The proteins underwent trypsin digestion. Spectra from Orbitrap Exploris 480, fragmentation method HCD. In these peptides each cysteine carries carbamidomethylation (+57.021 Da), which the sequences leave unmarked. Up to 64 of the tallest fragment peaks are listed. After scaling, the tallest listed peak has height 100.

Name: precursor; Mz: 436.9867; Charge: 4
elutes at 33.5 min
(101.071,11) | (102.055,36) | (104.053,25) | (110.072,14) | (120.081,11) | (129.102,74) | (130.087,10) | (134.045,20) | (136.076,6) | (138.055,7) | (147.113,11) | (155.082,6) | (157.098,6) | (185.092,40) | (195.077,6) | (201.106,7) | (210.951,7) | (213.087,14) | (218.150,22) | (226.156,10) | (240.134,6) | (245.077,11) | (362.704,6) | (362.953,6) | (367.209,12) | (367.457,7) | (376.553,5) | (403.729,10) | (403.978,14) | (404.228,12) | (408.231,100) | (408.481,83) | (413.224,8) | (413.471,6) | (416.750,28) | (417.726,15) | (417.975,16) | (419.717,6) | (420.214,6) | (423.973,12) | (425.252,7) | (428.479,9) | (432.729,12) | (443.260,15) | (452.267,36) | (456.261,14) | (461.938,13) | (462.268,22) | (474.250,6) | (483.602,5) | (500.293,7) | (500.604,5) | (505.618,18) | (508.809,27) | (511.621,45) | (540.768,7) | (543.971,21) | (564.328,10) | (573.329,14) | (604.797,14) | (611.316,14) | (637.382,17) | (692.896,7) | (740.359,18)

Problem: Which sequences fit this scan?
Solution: DPMQKELATQKKEAK (0.99)

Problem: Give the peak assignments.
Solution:
- 408.231: y7-NH3++
- 129.102: y1-H2O
- 511.621: y13+++
- 185.092: a2
- 452.267: y8++
- 102.055: immonium E
- 416.750: y7++
- 508.809: y9++
- 104.053: immonium M
- 218.150: y2
- 543.971: y14+++
- 637.382: y11++
- 443.260: y8-H2O++
- 213.087: b2
- 573.329: y10++
- 432.729: precursor-NH3++++
- 147.113: y1
- 101.071: immonium Q
- 130.087: y1-NH3
- 564.328: y10-H2O++
- 500.293: y9-NH3++
- 425.252: y11+++
- 692.896: y12-NH3++
- 195.077: b2-H2O